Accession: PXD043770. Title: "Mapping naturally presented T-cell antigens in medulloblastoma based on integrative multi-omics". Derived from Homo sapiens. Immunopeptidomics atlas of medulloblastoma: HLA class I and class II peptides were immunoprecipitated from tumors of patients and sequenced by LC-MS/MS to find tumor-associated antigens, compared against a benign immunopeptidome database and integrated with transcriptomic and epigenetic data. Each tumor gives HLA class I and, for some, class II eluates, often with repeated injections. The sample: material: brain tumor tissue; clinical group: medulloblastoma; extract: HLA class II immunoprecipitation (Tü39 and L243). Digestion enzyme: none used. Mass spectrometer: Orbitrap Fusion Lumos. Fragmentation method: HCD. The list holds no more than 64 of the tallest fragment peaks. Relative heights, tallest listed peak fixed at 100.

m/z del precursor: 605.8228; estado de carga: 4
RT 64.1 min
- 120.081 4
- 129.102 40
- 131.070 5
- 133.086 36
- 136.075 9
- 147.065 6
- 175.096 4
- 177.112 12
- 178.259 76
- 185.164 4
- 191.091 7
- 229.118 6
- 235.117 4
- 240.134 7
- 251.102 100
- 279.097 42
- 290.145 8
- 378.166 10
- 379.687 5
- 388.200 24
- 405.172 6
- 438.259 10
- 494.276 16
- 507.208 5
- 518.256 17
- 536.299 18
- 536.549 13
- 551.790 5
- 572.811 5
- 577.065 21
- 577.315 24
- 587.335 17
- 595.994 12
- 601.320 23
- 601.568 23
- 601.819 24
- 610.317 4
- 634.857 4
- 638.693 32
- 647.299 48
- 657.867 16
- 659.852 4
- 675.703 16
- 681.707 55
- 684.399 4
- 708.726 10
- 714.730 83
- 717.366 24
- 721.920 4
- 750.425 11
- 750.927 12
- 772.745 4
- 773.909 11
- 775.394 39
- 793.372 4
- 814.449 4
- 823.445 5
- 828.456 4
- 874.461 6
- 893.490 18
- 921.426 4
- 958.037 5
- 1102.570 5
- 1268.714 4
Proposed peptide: DYVEKGTQGKIVDLVKELDRD
Est. probability: 99%
Monoisotopic mass: 2419.2595 Da
Share of listed intensity explained: 73%
Bonds covered: 18 of 20
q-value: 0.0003
Taxon: Homo sapiens
Stretches of unproven order: G6-T7, R20-D21
Peak identities: immonium Y at 136.075; VE internal at 229.118; a2 at 251.102; b2 at 279.097; y2 at 290.145; b3 at 378.166; y6-NH3 2+ at 379.687; y6 2+ at 388.200; y3 at 405.172; y8 2+ at 494.276; b4 at 507.208; y4 at 518.256; y19 4+ at 536.299; y19 4+ M+1 at 536.549; y9 2+ at 551.790; y20 4+ at 577.065; y20 4+ M+1 at 577.315; y16 3+ at 595.994; y10 2+ at 601.320; prec-NH3 4+ at 601.568; prec-NH3 4+ M+1 at 601.819; b11 2+ at 610.317; y17 3+ at 638.693; y5 at 647.299; y11 2+ at 657.867; b12 2+ at 659.852; y18 3+ at 681.707; y19 3+ at 714.730; b13 2+ at 717.366; y12 2+ at 721.920; y13 2+ at 750.425; y13 2+ M+1 at 750.927; b14 2+ at 773.909; y6 at 775.394; b7 at 793.372; y14 2+ at 814.449; b15 2+ at 823.445; y7 at 874.461; y16 2+ at 893.490; b8 at 921.426; y9 at 1102.570